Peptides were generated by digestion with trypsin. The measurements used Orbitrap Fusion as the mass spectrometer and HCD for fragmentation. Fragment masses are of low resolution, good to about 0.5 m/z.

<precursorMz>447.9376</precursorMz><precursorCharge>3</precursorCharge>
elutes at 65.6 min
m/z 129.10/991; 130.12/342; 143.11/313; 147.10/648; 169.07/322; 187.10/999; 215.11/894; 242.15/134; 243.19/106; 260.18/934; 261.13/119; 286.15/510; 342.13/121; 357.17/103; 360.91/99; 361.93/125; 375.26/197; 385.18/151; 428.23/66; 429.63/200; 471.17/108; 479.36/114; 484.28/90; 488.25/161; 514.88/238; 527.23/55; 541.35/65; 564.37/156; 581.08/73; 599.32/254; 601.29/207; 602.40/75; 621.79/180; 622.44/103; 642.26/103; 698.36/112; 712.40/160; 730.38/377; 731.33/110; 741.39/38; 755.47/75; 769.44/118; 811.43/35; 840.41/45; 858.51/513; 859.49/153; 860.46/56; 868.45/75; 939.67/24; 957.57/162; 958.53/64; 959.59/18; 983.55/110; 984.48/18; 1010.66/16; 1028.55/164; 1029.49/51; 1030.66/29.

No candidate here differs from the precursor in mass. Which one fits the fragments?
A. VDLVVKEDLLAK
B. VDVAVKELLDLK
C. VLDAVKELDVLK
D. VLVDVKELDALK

B fits best. A count of matched b and y ions gives 4 for A, 21 for B, 8 for C and 6 for D.

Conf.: 99%
Marked peaks:
187.10  a2
129.10  y1-18
260.18  y2
215.11  b2
147.10  y1
858.51  y7
286.15  a3
730.38  y6
514.88  y9^2
601.29  y5
429.63  y7^2
375.26  y3
621.79  y11^2
1028.55  y9
957.57  y8
488.25  y4
712.40  y6-18
564.37  y10^2
859.49  y7 M+1
385.18  b4
242.15  y2-18
479.36  y8^2
731.33  y6 M+1
484.28  b5 or b9^2
602.40  y5 M+1
428.23  b8^2
958.53  y8 M+1
1029.49  y9 M+1
840.41  y7-18
741.39  b7